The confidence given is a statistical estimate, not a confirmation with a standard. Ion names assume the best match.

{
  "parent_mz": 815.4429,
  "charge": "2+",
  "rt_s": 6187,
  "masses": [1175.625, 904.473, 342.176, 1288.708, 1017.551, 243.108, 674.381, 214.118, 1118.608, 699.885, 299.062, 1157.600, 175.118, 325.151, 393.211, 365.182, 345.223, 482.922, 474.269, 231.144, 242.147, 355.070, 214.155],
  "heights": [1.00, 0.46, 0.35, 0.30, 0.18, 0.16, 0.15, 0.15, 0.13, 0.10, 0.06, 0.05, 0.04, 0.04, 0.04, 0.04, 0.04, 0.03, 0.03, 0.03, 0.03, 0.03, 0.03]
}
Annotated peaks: 175.118: y1 | 345.223: y3 | 474.269: y4 | 674.381: y6 | 904.473: y8 | 1017.551: y9 | 1118.608: y10 | 1175.625: y11 | 1288.708: y12 | 214.118: b2 | 342.176: b3 | 393.211: y7-H2O++ | 699.885: y13-H2O++ | 325.151: b3-NH3 | 214.155: internal QI-CO | 242.147: internal QI | 243.108: internal NQ
Proposed sequence: VNQIGTITESIEAVR
Chance of being right: 99%
Other possibilities: none close
Mods: none
Chemical formula: C69H120N20O25
Monoisotopic mass: 1628.8733 Da
Error: -1.3 ppm
Matched intensity: 93%
Bonds covered: 10 of 14

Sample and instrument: Species: Chlamydomonas reinhardtii. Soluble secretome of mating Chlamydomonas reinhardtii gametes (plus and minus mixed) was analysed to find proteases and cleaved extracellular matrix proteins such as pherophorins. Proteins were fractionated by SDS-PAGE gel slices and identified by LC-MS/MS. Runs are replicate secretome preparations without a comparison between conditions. Conditions of this sample: material: soluble secretome of mating gametes; extract: SDS-PAGE gel slice, tryptic digest. For digestion, trypsin was used. The peptides were measured on Orbitrap Fusion.